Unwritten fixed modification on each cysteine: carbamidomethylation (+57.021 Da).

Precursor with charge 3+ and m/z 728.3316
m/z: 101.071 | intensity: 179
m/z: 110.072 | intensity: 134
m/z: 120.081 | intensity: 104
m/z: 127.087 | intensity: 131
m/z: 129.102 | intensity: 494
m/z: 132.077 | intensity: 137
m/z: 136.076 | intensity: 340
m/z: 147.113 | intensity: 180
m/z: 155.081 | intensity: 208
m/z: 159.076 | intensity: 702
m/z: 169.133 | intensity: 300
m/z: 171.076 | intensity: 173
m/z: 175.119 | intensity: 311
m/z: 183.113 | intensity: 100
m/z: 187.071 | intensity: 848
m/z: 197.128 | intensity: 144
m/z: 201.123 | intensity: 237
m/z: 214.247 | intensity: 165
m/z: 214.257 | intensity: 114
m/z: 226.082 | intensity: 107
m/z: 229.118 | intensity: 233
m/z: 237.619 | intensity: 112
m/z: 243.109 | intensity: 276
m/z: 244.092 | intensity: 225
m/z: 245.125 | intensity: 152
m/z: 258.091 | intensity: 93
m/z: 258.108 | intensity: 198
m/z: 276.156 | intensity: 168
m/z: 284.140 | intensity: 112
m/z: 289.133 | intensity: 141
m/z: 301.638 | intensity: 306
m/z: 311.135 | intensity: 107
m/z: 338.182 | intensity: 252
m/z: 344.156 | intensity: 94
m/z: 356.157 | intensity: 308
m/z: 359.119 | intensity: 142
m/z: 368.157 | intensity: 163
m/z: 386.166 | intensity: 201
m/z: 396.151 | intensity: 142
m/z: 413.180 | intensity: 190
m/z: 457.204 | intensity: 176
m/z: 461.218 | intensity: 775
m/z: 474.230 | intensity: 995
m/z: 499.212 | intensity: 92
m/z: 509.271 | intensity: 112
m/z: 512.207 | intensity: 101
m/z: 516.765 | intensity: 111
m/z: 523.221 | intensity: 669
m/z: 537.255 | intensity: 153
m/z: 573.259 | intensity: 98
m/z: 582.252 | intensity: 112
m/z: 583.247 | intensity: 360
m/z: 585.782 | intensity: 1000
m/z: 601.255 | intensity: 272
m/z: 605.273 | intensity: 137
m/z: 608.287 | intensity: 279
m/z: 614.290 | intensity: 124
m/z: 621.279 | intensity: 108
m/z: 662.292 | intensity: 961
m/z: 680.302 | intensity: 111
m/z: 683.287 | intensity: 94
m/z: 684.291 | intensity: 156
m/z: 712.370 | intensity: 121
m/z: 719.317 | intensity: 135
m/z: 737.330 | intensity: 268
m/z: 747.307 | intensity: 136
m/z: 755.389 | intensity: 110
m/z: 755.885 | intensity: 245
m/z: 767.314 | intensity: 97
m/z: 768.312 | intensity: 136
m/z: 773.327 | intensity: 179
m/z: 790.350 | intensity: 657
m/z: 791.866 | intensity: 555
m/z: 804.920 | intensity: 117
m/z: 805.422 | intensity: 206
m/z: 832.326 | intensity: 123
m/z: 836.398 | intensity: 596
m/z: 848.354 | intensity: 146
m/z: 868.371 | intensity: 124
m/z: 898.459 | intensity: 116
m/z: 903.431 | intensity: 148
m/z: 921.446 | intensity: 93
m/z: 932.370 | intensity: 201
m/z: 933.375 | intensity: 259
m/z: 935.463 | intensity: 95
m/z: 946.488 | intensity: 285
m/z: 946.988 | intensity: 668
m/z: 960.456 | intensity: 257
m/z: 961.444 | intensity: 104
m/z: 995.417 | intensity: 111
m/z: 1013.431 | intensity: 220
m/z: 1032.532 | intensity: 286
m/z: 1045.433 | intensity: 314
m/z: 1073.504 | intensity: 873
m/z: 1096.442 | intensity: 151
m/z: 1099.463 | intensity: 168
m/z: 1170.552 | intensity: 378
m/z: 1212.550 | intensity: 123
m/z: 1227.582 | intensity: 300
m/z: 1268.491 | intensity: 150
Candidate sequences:
  GEAGASGAP[Oxidation]GGQGPP[Oxidation]GLQGMP[Oxidation]GER (prob. 65%)
Neutral mass: 2181.973 Da
Fragment assignments: 101.07 immonium Q; 127.09 internal GP-CO; 155.08 internal GP; 159.08 a2; 171.08 internal P[Oxidation]G; 175.12 y1; 187.07 b2; 237.62 y4²⁺; 243.11 internal GGQ; 258.11 b3; 344.16 y3-NH3; 356.16 internal P[Oxidation]GGQ; 368.16 b5-H2O; 386.17 b5; 413.18 internal P[Oxidation]GGQG; 457.20 y4-NH3; 474.23 y4; 509.27 internal PP[Oxidation]GLQ; 512.21 b7-H2O; 537.26 y10²⁺; 573.26 a8; 583.25 b8-H2O; 585.78 y11²⁺; 601.26 b8; 605.27 y5; 614.29 y12²⁺; 662.29 y6; 773.33 y7-NH3; 790.35 y7; 791.87 y16²⁺; 903.43 y8; 960.46 y9; 995.42 b13-H2O; 1013.43 b13; 1073.50 y10; 1170.55 y11; 1227.58 y12

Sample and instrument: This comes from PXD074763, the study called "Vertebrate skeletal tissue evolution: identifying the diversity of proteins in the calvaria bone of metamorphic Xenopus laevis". This sample is of Xenopus laevis origin. Recorded for this sample: material: calvaria bone (frontoparietal); time: stage NF60 (metamorphic tadpole). The digestion used trypsin. Instrument and fragmentation method: Q Exactive HF-X, HCD.